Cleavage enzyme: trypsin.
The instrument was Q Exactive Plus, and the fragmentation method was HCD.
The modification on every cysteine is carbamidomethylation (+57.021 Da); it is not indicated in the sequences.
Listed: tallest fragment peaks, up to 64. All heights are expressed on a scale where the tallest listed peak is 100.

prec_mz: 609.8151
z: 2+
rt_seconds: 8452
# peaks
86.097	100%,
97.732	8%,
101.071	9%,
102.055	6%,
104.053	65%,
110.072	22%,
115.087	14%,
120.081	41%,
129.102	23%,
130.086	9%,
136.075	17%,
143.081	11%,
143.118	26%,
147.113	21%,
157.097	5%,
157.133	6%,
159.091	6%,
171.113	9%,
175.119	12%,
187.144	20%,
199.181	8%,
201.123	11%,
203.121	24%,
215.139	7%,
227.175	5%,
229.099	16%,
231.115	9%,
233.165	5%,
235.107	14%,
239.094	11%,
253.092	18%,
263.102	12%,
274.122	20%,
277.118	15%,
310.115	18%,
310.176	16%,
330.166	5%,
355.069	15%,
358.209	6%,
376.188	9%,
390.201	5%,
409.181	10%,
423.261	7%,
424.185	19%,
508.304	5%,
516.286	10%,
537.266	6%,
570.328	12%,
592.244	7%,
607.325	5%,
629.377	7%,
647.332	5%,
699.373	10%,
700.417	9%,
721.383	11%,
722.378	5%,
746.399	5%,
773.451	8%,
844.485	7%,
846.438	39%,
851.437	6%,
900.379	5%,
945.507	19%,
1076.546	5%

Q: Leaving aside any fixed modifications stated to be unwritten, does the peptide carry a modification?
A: No modifications to list.

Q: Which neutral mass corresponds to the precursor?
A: 1217.616 Da, the result of (m/z minus 1.00728) times 2.

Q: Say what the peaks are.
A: 147.113 y1 +K, 310.176 y2 +Y, 423.261 y3 +L, 570.328 y4 +F, 699.373 y5 +E, 846.438 y6 +F, 945.507 y7 +V, 1076.546 y8 +M, 143.081 b2 +AA, 274.122 b3 +M, 129.102 y1-H2O, 130.086 y1-NH3, 115.087 a2, 203.121 int. MV-CO, 231.115 int. MV, 277.118 int. FE, 376.188 int. VFE, 390.201 int. EFL, 424.185 int. FEF, 537.266 int. FEFL, 86.097 imm L/I, 102.055 imm E, 104.053 imm M, 120.081 imm F, 136.075 imm Y

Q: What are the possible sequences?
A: AAMVFEFLYK (prob. 99%)

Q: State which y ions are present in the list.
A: y1, y2, y3, y4, y5, y6, y7 and y8.

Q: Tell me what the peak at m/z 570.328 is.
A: Ion y4 is the peak at m/z 570.328: the last 4 residues (FLYK), charge 1+.

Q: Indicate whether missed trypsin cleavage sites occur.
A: Missed cleavages: none.